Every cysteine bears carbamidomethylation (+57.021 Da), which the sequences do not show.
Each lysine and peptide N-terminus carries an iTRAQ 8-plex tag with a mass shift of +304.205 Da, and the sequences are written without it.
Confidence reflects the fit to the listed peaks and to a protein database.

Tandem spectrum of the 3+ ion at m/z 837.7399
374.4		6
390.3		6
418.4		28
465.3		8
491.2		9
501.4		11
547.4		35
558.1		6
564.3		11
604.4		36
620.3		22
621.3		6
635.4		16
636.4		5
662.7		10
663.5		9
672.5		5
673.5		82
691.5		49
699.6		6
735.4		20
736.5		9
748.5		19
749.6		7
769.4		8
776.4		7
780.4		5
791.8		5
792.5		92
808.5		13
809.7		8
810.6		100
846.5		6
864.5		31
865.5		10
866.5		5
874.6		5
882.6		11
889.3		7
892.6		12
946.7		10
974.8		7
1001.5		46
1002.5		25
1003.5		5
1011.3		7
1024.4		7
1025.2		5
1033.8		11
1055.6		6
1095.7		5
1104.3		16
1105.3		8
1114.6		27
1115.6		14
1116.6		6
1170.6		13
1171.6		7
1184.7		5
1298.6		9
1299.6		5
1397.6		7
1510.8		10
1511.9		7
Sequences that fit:
  CVALSGYDQVLHEDETTNR: confident
Formula: C98[13C]7H167N30[15N]O38S
Calculated mass: 2510.2014 Da
Share of listed intensity explained: 55%
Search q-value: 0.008
Protein: Guanine nucleotide-binding protein G(o) subunit alpha (Gnao1, P59215)
Termini: one end was not made by the enzyme
Stretches of unproven order: T17-R19
Annotated peaks:
y13++ 810.6
y8 1001.5
y7 864.5
b5++ 418.4
y9 1114.6
y8 13C 1002.5
y5 620.3
y6 735.4
b4 748.5
b3 635.4
y9 13C 1115.6
b8 1170.6
b6 892.6
b2 564.3
y8++ 501.4
y15++ 882.6
b11 1510.8
y7 13C 865.5
b14++ 946.7
b9 1298.6
y6 13C 736.5
y4 491.2
b1 465.3
b8 13C 1171.6
b13++ 889.3
b4 13C 749.6
b15++ 1011.3
b11 13C 1511.9
y7-H2O 846.5
b10++ 699.6
b7 1055.6
y9++ 558.1
y5 13C 621.3
y3 390.3
b9 13C 1299.6
b3 13C 636.4
b6-H2O 874.6

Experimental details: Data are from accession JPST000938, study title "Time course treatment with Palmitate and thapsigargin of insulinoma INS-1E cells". Sample origin: Rattus rattus. Recorded for this sample: material: INS-1E insulinoma cells; strain: INS-1E. Proteolysis: trypsin. Mass spectrometer: LTQ Orbitrap Velos. Fragmentation method: CID. The fragment scans are low resolution (about ±0.5 m/z).